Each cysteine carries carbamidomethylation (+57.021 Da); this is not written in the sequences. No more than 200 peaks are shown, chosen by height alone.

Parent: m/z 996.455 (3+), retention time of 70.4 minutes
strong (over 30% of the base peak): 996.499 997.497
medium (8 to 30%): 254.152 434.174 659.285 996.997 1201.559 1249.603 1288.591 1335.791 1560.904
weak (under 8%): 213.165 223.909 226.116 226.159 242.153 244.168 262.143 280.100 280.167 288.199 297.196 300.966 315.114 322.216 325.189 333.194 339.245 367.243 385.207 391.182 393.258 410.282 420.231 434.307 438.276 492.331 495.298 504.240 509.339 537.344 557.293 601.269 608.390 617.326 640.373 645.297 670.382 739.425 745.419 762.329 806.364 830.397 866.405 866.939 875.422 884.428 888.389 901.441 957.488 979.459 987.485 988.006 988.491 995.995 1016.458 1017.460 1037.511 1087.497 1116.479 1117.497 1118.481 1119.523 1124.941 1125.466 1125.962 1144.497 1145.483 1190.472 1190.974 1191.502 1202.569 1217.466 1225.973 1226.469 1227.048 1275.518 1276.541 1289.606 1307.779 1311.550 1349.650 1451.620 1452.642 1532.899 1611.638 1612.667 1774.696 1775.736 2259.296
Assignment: GPVLAVAMGSNSEYCYSGGADACIHSWK [very strong, 98%]
Formula: C128H191N35O42S3
Calculated mass: 2986.3048 Da
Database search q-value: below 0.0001
Taxon: Homo sapiens
Residues whose order the peaks leave open: G1-V3, L4-A5, G9-Y14, C23-I24, W27-K28
Fragment matches: 226.16 (a(3)), 254.15 (b(3)), 333.19 (y(2)), 420.23 (y(3)), 438.28 (b(5)), 537.34 (b(6)), 557.29 (y(4)), 601.27 (y(11)++), 739.43 (b(8)), 830.40 (y(6)), 884.43 (y(7)-NH3), 901.44 (y(7)), 1016.46 (y(8)), 1017.46 (y(8) isotope), 1087.50 (y(9)), 1124.94 (y(20)++), 1190.47 (y(21)++), 1190.97 (y(21)++ isotope), 1201.56 (y(11)), 1202.57 (y(11) isotope), 1217.47 (y(22)-NH3++), 1225.97 (y(22)++), 1226.47 (y(22)++ isotope), 1275.52 (y(23)++), 1288.59 (y(12)), 1451.62 (y(13)), 1611.64 (y(14))

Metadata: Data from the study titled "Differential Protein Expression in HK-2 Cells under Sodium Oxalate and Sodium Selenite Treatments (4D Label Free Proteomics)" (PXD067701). Material from Homo sapiens was analysed. Digest: trypsin. Spectra were acquired by HCD fragmentation; the instrument was Q Exactive.